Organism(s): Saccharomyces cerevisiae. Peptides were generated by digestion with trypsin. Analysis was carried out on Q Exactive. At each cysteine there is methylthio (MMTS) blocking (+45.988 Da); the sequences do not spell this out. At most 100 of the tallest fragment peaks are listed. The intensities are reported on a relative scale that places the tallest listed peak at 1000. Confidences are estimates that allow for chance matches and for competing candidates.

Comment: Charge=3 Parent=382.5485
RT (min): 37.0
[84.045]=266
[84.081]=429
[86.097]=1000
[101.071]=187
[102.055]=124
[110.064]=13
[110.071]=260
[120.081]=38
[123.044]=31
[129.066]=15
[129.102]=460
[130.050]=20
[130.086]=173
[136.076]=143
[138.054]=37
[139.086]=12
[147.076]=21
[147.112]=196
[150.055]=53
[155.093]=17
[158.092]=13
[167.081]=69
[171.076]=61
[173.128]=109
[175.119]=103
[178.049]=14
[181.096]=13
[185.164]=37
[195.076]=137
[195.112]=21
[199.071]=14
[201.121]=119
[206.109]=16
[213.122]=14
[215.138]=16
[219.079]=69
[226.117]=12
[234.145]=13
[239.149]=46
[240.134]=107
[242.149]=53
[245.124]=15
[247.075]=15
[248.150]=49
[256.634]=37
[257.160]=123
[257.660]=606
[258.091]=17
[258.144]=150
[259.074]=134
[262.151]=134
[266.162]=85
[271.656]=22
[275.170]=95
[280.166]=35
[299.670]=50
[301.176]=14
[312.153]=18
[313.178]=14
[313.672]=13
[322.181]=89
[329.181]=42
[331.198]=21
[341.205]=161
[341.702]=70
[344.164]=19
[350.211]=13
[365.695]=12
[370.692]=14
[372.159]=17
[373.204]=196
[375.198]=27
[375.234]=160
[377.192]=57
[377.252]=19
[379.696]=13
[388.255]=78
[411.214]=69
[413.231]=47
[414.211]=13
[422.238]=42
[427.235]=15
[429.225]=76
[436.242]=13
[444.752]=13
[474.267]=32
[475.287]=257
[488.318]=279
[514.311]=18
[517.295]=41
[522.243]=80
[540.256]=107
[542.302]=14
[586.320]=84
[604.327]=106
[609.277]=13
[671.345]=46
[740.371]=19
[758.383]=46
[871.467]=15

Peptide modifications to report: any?
No reportable modification.

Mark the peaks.
| m/z | ion |
|---|---|
| 147.112 | y1 |
| 275.170 | y2 |
| 388.255 | y3 |
| 475.287 | y4 |
| 604.327 | y5 |
| 266.162 | b2 |
| 429.225 | b3 |
| 542.302 | b4 |
| 271.656 | b4 2+ |
| 671.345 | b5 |
| 758.383 | b6 |
| 379.696 | b6 2+ |
| 871.467 | b7 |
| 436.242 | b7 2+ |
| 129.102 | y1-H2O |
| 130.086 | y1-NH3 |
| 257.160 | y2-H2O |
| 258.144 | y2-NH3 |
| 586.320 | y5-H2O |
| 350.211 | y6-H2O 2+ |
| 248.150 | b2-H2O |
| 411.214 | b3-H2O |
| 206.109 | b3-H2O 2+ |
| 740.371 | b6-H2O |
| 370.692 | b6-H2O 2+ |
| 427.235 | b7-H2O 2+ |
| 514.311 | a4 |
| 329.181 | SLQ internal |
| 84.045 | imm. E-H2O |
| 84.081 | imm. K-NH3 |
| 86.097 | imm. L/I |
| 101.071 | imm. Q |
| 102.055 | imm. E |
| 110.071 | imm. H |
| 136.076 | imm. Y |

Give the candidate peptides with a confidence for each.
1) HKYIESLQK, 99%